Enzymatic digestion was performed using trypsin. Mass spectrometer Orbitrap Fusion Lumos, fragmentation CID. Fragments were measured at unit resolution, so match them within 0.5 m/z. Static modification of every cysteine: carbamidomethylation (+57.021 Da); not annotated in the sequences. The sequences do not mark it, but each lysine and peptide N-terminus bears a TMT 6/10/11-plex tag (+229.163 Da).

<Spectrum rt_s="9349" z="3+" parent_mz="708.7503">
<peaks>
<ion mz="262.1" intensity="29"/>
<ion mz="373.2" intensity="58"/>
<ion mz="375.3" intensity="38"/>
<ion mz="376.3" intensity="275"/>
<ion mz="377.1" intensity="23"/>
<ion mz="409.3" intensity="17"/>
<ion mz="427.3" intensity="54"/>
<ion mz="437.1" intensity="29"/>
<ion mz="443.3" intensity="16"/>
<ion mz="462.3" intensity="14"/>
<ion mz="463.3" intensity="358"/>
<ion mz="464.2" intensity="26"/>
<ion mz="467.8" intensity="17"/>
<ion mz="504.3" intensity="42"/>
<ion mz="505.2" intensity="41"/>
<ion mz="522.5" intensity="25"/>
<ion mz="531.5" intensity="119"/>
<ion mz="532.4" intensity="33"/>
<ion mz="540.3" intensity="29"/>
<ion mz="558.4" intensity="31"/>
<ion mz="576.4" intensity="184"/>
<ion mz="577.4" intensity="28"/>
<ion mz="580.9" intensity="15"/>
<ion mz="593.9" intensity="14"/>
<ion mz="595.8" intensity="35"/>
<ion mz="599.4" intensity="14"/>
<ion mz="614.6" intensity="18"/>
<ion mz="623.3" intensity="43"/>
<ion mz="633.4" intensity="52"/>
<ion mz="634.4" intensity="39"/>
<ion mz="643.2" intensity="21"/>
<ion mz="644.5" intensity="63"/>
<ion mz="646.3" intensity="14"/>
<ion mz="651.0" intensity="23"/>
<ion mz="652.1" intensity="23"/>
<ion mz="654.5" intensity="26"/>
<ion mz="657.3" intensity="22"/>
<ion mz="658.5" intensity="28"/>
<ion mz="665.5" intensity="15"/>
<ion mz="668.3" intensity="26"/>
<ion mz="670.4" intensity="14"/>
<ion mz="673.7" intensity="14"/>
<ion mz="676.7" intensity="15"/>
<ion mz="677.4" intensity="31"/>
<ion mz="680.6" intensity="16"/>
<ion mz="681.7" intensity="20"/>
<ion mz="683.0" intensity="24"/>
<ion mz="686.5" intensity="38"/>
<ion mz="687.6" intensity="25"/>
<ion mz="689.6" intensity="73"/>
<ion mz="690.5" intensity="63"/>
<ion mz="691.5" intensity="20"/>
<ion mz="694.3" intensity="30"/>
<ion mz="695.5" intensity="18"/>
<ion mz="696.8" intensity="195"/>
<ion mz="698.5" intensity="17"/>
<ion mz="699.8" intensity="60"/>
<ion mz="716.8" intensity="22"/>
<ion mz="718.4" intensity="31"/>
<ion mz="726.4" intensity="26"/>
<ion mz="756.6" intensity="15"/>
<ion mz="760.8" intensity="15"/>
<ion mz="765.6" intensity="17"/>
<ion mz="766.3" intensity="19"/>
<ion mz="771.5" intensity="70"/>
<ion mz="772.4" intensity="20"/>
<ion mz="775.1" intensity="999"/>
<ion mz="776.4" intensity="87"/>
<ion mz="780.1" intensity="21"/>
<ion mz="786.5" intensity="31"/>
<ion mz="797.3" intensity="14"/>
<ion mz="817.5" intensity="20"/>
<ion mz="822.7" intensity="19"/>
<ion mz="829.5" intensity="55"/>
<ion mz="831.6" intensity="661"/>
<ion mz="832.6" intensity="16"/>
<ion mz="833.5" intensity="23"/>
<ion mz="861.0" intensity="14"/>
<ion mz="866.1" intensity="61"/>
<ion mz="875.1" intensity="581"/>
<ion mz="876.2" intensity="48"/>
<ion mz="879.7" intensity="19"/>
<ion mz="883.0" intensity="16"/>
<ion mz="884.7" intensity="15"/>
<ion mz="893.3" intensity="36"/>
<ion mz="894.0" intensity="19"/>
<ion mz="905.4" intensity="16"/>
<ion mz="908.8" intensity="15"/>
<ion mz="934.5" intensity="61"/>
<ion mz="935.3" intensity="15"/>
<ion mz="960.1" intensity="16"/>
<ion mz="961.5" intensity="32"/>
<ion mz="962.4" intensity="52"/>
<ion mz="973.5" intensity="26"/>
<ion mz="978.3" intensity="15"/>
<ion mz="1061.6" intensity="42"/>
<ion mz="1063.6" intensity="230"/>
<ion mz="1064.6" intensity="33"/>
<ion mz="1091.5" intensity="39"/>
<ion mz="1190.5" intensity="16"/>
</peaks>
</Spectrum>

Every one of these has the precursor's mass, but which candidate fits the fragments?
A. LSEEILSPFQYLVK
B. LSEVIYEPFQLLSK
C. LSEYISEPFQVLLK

B fits best. Count the b and y ions that match: 2 for A, 15 for B and 2 for C.

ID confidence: 99%
Peak labels: y1 +K at 376.3, y2 +S at 463.3, y3 +L at 576.4, y4 +L at 689.6, y5 +Q at 817.5, y7 +PF at 1061.6, y7++ at 531.5, y8++ +E at 595.8, y9++ +Y at 677.4, b4 at 658.5, b5 +I at 771.5, b6 +Y at 934.5, b7 +E at 1063.6, b10++ +PFQ at 718.4, b11++ +L at 775.1, b12++ +L at 831.6, b13++ +S at 875.1, y3-H2O at 558.4, y1 M+1 at 377.1, y2 M+1 at 464.2, y3 M+1 at 577.4, b5 M+1 at 772.4, b6 M+1 at 935.3, b7 M+1 at 1064.6